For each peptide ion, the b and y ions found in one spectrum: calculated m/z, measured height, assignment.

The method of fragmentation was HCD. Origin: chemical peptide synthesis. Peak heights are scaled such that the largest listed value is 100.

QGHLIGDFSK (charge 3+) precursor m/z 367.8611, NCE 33
147.113: 73 <y1>, 234.145: 100 <y2>, 323.146: 24 <b3>
381.213: 57 <y3>, 436.230: 43 <b4>, 496.240: 24 <y4>
553.262: 56 <y5>, 666.346: 27 <y6>

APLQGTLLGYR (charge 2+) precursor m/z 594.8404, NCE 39
169.097: 62 <b2>, 175.119: 25 <y1>, 282.181: 13 <b3>
338.182: 5 <y2>, 395.204: 26 <y3>, 410.240: 4 <b4>
454.253: 1 <y8(2+)>, 508.288: 21 <y4>, 559.322: 4 <y10(2+)>
568.309: 1 <b6>, 621.372: 14 <y5>, 681.393: 1 <b7>
722.420: 15 <y6>, 779.441: 100 <y7>, 907.500: 85 <y8>
1020.584: 53 <y9>, 1117.636: 4 <y10>

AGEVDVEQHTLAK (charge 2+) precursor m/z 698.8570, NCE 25
129.066: 17 <b2>, 147.113: 30 <y1>, 218.150: 40 <y2>
258.108: 98 <b3>, 331.234: 18 <y3>, 357.177: 37 <b4>
413.725: 1 <y7(2+)>, 432.282: 28 <y4>, 463.259: 7 <y8(2+)>
472.204: 47 <b5>, 520.772: 25 <y9(2+)>, 533.744: 4 <b10(2+)>
569.341: 28 <y5>, 570.306: 85 <y10(2+)>, 571.272: 21 <b6>
590.286: 3 <b11(2+)>, 634.828: 35 <y11(2+)>, 663.338: 37 <y12(2+)>
697.399: 38 <y6>, 700.315: 13 <b7>, 826.442: 77 <y7>
828.373: 7 <b8>, 925.510: 44 <y8>, 965.432: 13 <b9>
1040.537: 100 <y9>, 1066.480: 10 <b10>, 1139.605: 20 <y10>
1179.564: 16 <b11>, 1250.601: 19 <b12>, 1268.648: 3 <y11>

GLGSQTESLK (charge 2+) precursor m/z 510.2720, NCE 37
147.113: 36 <y1>, 171.113: 85 <b2>, 228.134: 16 <b3>
260.197: 18 <y2>, 289.163: 1 <y5(2+)>, 315.166: 3 <b4>
347.229: 63 <y3>, 353.193: 2 <y6(2+)>, 396.709: 1 <y7(2+)>
425.219: 1 <y8(2+)>, 476.271: 24 <y4>, 481.761: 1 <y9(2+)>
577.319: 53 <y5>, 705.378: 16 <y6>, 792.410: 19 <y7>
849.431: 100 <y8>